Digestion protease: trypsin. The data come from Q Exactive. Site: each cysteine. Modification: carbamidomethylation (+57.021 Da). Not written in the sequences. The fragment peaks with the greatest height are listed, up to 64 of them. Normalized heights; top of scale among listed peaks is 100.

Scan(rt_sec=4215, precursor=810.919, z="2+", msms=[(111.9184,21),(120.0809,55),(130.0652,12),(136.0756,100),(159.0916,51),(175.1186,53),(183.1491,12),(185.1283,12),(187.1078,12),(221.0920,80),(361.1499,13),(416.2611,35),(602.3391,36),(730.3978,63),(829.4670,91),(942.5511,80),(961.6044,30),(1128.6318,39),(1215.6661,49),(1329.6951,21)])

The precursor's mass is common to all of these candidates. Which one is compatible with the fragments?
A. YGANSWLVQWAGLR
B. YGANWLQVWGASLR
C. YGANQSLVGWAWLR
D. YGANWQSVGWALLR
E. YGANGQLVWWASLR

A, which is YGANSWLVQWAGLR. Tally of matched b and y ions: 10 for A, 4 for B, 4 for C, 4 for D and 4 for E.

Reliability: confident
Peak labels:
  175.1186 y1
  416.2611 y4
  602.3391 y5
  730.3978 y6
  829.4670 y7
  942.5511 y8
  1128.6318 y9
  1215.6661 y10
  1329.6951 y11
  221.0920 b2
  136.0756 Imm-Y
  159.0916 Imm-W